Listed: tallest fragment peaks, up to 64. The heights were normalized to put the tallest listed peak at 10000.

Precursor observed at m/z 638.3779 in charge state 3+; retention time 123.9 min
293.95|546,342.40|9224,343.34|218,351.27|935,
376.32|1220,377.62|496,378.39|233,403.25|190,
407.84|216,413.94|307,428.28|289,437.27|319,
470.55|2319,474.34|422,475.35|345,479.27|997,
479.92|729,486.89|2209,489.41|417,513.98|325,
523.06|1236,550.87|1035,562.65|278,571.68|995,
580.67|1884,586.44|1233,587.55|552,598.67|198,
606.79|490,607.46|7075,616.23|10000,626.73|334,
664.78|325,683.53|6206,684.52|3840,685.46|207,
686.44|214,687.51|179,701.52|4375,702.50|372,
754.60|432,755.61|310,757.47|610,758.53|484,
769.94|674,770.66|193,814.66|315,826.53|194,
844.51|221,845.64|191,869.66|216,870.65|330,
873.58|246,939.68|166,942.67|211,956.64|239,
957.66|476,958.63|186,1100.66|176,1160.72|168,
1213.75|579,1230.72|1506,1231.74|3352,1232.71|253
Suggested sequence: [TMT6plex]-QAGSLASLSDAPPLK[TMT6plex], almost certain, 99%
Precursor mass error: +4.4 ppm | Cleavages seen: 10 of 14 | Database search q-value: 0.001 | Protein: Centrosomal protein 43 (CEP43, O95684) | Protein's organism: Homo sapiens | Neutral mass: 1912.112 Da | Order not fixed by the main ion series: Q1-L5
Matched peaks:
293.95|546 (y3++),342.40|9224 (y4++),343.34|218 (?),351.27|935 (?),
376.32|1220 (y1+),377.62|496 (?),378.39|233 (?),403.25|190 (?),
407.84|216 (?),413.94|307 (?),428.28|289 (?),437.27|319 (?),
470.55|2319 (b8-H2O++ or y7-NH3++),474.34|422 (?),475.35|345 (?),479.27|997 (b8++ or y7++),
479.92|729 (?),486.89|2209 (?),489.41|417 (y2+),513.98|325 (b9-H2O++),
523.06|1236 (b9++),550.87|1035 (?),562.65|278 (?),571.68|995 (b10-H2O++),
580.67|1884 (b10++),586.44|1233 (y3+),587.55|552 (y3+ iso1),598.67|198 (?),
606.79|490 (?),607.46|7075 (?),616.23|10000 (b11++),626.73|334 (?),
664.78|325 (?),683.53|6206 (y4+),684.52|3840 (?),685.46|207 (?),
686.44|214 (b5+),687.51|179 (?),701.52|4375 (?),702.50|372 (?),
754.60|432 (y5+),755.61|310 (?),757.47|610 (b6+),758.53|484 (?),
769.94|674 (?),770.66|193 (?),814.66|315 (?),826.53|194 (?),
844.51|221 (b7+),845.64|191 (?),869.66|216 (y6+),870.65|330 (?),
873.58|246 (?),939.68|166 (?),942.67|211 (?),956.64|239 (y7+),
957.66|476 (b8+),958.63|186 (b8+ iso1),1100.66|176 (?),1160.72|168 (?),
1213.75|579 (?),1230.72|1506 (b11+),1231.74|3352 (?),1232.71|253 (?)

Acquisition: Sample organism: Homo sapiens. Sample conditions: run type: fraction series; strain: Jurkat; material: cells; health: T-cell acute lymphoblastic leukemia cell line; time: 4 hours; tmt channels: vehicle (DMSO) x3, ALV1 1 µM, ALV2 1 µM; fraction: 17. The digest was prepared with trypsin. Instrument = Orbitrap Fusion Lumos; fragmentation = CID. Fragment masses are of low resolution, good to about 0.5 m/z.